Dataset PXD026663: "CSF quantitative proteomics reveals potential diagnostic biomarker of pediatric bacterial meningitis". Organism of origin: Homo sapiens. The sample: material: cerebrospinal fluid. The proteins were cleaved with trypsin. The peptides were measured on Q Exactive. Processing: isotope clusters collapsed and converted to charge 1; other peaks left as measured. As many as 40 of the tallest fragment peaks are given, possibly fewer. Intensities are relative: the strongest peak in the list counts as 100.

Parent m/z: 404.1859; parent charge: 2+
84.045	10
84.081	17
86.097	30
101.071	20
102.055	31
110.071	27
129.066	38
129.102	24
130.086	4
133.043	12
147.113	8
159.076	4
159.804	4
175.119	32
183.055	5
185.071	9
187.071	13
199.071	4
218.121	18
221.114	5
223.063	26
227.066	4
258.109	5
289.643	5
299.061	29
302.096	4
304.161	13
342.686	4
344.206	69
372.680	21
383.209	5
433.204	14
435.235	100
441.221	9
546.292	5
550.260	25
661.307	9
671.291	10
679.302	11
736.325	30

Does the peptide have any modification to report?
The answer is no.

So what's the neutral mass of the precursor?
806.357 Da [(m/z − 1.00728) × 2].

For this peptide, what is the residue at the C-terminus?
That is arginine (R).

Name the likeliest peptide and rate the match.
AGEDPYR
Estimated confidence: high, 99%
Other candidates: none found

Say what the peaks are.
y1	175.12
y3	435.24
y4	550.26
y5	679.30
y6	736.33
b2	129.07
b3	258.11
a2	101.07
internal-GED	302.10
imm E-H2O	84.05
imm E	102.06

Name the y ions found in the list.
y1, y3, y4, y5 and y6.

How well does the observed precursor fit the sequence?
From the calculated m/z, 404.1852, an error of +1.7 ppm follows.

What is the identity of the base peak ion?
m/z 435.235 = y3; the last 3 residues (PYR), charge 1+.